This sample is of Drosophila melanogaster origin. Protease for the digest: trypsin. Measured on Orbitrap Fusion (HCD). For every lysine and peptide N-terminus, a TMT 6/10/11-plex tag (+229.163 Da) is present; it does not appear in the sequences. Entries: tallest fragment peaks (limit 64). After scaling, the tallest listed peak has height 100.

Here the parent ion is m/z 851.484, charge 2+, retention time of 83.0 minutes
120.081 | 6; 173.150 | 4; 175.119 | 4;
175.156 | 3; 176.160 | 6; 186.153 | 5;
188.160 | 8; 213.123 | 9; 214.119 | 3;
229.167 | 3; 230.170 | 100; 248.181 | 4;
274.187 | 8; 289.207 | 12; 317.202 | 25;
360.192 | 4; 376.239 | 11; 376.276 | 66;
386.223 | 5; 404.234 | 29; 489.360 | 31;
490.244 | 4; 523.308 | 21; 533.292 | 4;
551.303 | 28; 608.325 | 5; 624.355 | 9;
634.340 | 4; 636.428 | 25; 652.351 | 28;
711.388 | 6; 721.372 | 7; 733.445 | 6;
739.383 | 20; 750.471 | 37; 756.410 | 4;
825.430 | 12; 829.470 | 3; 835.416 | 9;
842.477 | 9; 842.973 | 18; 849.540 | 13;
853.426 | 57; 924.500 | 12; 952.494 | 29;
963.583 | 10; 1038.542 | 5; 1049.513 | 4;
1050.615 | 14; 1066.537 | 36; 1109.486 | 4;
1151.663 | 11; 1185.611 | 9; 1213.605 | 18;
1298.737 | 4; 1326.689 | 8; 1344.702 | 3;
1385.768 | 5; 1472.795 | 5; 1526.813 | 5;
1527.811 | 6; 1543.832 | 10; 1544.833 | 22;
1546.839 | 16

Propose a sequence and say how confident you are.
SSFTSNVNFLK, confident, 99%

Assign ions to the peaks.
120.081: immonium F, 214.119: internal NV, 230.170: tag ion, 289.207: a1, 317.202: b1, 376.239: a2, 376.276: y1, 386.223: b2-H2O, 404.234: b2, 489.360: y2, 523.308: a3, 533.292: b3-H2O, 551.303: b3, 624.355: a4, 634.340: b4-H2O, 636.428: y3, 652.351: b4, 711.388: a5, 721.372: b5-H2O, 733.445: y4-NH3, 739.383: b5, 750.471: y4, 825.430: a6, 835.416: b6-H2O, 842.477: parent-H2O 2+, 842.973: parent-NH3 2+, 849.540: y5, 853.426: b6, 924.500: a7, 952.494: b7, 963.583: y6, 1038.542: a8, 1049.513: b8-NH3, 1050.615: y7, 1066.537: b8, 1151.663: y8, 1185.611: a9, 1213.605: b9, 1298.737: y9, 1326.689: b10, 1385.768: y10